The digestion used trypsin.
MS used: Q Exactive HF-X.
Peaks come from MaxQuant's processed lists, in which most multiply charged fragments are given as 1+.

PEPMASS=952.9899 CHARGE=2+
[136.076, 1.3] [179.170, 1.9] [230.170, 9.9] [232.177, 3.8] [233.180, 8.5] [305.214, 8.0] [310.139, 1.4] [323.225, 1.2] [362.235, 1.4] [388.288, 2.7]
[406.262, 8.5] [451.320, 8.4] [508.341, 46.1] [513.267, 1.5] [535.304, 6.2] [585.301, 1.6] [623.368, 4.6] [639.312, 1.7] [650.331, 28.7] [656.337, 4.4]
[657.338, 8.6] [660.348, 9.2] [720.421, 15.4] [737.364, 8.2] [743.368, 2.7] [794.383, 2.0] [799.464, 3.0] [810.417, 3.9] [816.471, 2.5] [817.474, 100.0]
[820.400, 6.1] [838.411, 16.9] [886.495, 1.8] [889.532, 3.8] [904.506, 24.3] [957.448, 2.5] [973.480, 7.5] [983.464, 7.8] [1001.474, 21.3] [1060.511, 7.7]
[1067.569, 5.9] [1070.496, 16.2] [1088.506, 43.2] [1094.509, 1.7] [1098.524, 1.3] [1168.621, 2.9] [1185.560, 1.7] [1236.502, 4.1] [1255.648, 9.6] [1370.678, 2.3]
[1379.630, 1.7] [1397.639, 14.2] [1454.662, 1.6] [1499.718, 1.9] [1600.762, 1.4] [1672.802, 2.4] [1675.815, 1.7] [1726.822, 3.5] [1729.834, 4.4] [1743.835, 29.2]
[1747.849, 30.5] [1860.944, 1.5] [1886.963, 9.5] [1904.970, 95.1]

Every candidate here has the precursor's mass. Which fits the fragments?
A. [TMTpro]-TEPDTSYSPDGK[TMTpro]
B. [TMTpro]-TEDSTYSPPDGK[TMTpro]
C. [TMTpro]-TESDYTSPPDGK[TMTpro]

Candidate B, [TMTpro]-TEDSTYSPPDGK[TMTpro]. Matched b and y ions by option: 12 for A, 21 for B and 17 for C.

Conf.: 99%
Ions assigned:
451.320 y_1
508.341 y_2
623.368 y_3
720.421 y_4
817.474 y_5
904.506 y_6
1067.569 y_7
1168.621 y_8
1255.648 y_9
1370.678 y_10
1499.718 y_11
406.262 b_1
535.304 b_2
650.331 b_3
737.364 b_4
838.411 b_5
1001.474 b_6
1088.506 b_7
1185.560 b_8
1397.639 b_10
1454.662 b_11
799.464 y_5-H2O
886.495 y_6-H2O
820.400 b_5-H2O
983.464 b_6-H2O
1070.496 b_7-H2O
1379.630 b_10-H2O
810.417 a_5
973.480 a_6
1060.511 a_7
1904.970 p
310.139 internal PPD
136.076 immonium Y
305.214 intact tag